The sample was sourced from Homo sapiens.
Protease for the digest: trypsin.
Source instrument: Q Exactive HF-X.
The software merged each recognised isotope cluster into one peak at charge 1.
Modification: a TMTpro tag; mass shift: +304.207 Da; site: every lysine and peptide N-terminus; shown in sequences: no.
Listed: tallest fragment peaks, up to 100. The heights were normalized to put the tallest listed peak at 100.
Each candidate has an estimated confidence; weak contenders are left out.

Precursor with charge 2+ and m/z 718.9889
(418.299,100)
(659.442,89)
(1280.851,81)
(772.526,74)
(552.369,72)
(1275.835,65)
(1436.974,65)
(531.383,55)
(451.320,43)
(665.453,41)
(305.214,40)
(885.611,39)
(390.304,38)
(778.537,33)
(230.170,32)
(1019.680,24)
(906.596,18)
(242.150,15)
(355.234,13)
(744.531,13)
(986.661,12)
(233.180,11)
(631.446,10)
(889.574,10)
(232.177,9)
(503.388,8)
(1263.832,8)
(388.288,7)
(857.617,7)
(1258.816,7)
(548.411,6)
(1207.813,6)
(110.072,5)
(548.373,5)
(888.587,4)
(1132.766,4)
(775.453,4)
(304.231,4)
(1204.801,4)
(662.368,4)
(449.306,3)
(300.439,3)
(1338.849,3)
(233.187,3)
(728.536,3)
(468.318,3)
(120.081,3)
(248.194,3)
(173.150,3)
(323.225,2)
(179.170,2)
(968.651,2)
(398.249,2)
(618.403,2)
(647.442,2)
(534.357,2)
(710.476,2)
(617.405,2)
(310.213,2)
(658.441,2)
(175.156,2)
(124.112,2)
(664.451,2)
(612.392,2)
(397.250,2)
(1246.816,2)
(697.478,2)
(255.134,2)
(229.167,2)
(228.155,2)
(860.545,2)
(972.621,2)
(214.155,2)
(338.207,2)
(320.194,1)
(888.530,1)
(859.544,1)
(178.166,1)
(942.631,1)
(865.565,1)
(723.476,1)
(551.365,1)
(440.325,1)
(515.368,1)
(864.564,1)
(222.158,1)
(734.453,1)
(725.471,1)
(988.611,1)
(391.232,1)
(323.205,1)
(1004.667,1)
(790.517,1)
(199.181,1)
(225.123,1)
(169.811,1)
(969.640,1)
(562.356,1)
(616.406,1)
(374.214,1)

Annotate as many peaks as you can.
451.320 -> y1, 552.369 -> y2, 665.453 -> y3, 778.537 -> y4, 906.596 -> y5, 1019.680 -> y6, 418.299 -> b1, 531.383 -> b2, 659.442 -> b3, 772.526 -> b4, 885.611 -> b5, 986.661 -> b6, 534.357 -> y2-18, 647.442 -> y3-18, 888.587 -> y5-18, 889.574 -> y5-17, 968.651 -> b6-18, 969.640 -> b6-17, 390.304 -> a1, 503.388 -> a2, 631.446 -> a3, 744.531 -> a4, 857.617 -> a5, 710.476 -> precursor-17(2+), 1436.974 -> precursor, 214.155 -> int LQ-28, 242.150 -> int LQ, 355.234 -> int LQL, 468.318 -> int LQLI, 305.214 -> cleaved tag

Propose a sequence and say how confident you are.
LLQLITK
Posterior probability: 99%
Lower-ranked matches: none

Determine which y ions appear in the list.
y1, y2, y3, y4, y5 and y6.